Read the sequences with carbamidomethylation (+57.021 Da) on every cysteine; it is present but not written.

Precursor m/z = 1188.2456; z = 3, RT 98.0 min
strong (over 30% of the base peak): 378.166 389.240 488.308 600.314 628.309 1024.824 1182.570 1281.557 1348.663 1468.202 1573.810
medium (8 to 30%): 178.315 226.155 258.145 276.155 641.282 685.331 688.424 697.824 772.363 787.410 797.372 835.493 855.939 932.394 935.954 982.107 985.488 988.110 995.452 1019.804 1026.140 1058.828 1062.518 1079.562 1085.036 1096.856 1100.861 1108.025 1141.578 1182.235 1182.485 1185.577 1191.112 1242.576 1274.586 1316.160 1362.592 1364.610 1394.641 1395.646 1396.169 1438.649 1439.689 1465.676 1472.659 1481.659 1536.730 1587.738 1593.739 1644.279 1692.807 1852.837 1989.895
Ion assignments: 276.155 -> y2 +EK; 389.240 -> y3 +L; 488.308 -> y4 +V; 688.424 -> y6 +SI; 835.493 -> y7 +F; 1079.562 -> y9 +ED; 1348.663 -> y12 +PGD; 1573.810 -> y14 +PK; 787.410 -> y14++; 855.939 -> y15++ +H; 935.954 -> y16++ +C; 985.488 -> y17++ +V; 1085.036 -> y19++ +AQ; 1141.578 -> y20++ +L; 1191.112 -> y21++ +V; 1316.160 -> y23++ +SY; 1396.169 -> y24++ +C; 1439.689 -> y25++ +S; 1468.202 -> y26++ +G; 1536.730 -> y27++ +H; 1062.518 -> y28+++ +L; 1100.861 -> y29+++ +D; 378.166 -> b3 +VYD; 628.309 -> b5 +LH; 685.331 -> b6 +G; 772.363 -> b7 +S; 932.394 -> b8 +C; 1182.485 -> b10 +SY; 1281.557 -> b11 +V; 641.282 -> b11++; 1394.641 -> b12 +L; 697.824 -> b12++; 1465.676 -> b13 +A; 1593.739 -> b14 +Q; 797.372 -> b14++; 1692.807 -> b15 +V; 1852.837 -> b16 +C; 1989.895 -> b17 +H; 995.452 -> b17++; 1108.025 -> b19++ +PK; 1242.576 -> b22++ +PGD; 1364.610 -> b24++ +ED; 1481.659 -> b26++ +FS; 1587.738 -> b28++ +IV; 1644.279 -> b29++ +L; 258.145 -> y2-H2O; 1472.659 -> b26-H2O++; 600.314 -> a5; 1182.235 -> parent-H2O+++; 1182.570 -> parent-NH3+++; 226.155 -> internal PK; 1395.646 -> b12 M+1
First choice: VYDLHGSCSYVLAQVCHPKPGDEDFSIVLEK 90%
Monoisotopic mass: 3561.6908 Da
Intensity explained: 87%
Bonds covered: 23 of 30
Source protein: IgGFc-binding protein (FCGBP, Q9Y6R7)
Residues: 4871-4901
Protein's organism: Homo sapiens
Precursor neutral mass: 3561.715 Da

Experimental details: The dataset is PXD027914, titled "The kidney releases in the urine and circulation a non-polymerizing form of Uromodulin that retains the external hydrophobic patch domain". Species: Homo sapiens. Sample conditions: method: Orbitrap Fusion Lumos, trypsin digest, EThcD. For digestion, trypsin was used. Fragmented by HCD.